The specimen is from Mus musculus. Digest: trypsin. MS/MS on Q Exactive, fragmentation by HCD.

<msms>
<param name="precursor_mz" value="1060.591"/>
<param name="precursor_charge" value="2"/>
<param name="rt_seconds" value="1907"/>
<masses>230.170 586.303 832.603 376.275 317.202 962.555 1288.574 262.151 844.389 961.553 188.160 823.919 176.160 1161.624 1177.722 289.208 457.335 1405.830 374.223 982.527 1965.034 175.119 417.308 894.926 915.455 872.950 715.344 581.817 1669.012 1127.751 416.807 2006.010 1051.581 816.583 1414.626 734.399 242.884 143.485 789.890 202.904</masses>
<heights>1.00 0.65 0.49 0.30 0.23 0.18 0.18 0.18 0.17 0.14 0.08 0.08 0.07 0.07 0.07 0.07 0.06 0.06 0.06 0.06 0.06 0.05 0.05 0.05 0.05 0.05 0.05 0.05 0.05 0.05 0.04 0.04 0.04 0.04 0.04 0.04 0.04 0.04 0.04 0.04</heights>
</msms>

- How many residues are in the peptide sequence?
  The peptide is 13 residues long.

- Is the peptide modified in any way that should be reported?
  Yep: a TMT 6/10/11-plex tag on the N-terminus, a TMT 6/10/11-plex tag on K11 and a TMT 6/10/11-plex tag on K13.

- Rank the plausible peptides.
  [+229.1629]-SGPDEEVTEDK[+229.1629]VK[+229.1629] (prob. 99%)

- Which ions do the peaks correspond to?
  230.170 intact tag; 289.208 a1; 317.202 b1; 374.223 b2; 376.275 y1; 457.335 y2-H2O; 586.303 b4; 715.344 b5; 832.603 y3; 844.389 b6; 872.950 b12²⁺; 1051.581 parent-H2O²⁺; 1177.722 y6; 1288.574 b10; 1405.830 y8

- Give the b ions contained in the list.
  b1, b2, b4, b5, b6, b10 and b12.

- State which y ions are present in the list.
  y1, y3, y6 and y8.

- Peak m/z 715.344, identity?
  At m/z 715.344 the ion is b5, which denotes the first 5 residues (SGPDE), charge 1+.